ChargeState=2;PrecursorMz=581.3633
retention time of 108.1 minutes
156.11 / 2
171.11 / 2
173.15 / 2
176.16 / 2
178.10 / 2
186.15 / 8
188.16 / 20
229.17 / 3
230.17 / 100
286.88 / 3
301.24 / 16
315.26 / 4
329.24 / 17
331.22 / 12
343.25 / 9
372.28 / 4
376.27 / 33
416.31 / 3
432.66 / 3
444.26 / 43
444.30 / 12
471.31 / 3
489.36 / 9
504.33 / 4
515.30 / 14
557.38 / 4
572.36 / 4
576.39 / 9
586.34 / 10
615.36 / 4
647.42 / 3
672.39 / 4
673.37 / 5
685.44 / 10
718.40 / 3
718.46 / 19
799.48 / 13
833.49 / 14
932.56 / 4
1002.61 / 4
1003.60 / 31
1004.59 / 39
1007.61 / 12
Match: [TMT6plex]-VDAASLK[TMT6plex] (confident)
Cleavages seen: 6 of 6
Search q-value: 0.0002
Peak labels:
cleaved tag: 230.17
a1: 301.24
b1: 329.24
y1: 376.27
b2: 444.26
y2: 489.36
b3: 515.30
parent-H2O^2+: 572.36
y3: 576.39
b4: 586.34
y4: 647.42
b5: 673.37
y5: 718.46
y6: 833.49

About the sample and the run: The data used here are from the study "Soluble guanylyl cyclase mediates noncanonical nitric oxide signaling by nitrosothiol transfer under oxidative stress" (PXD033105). Organisms in this study: Mus musculus and Rattus norvegicus. Enzymatic digestion was performed using trypsin. The instrument was Q Exactive HF.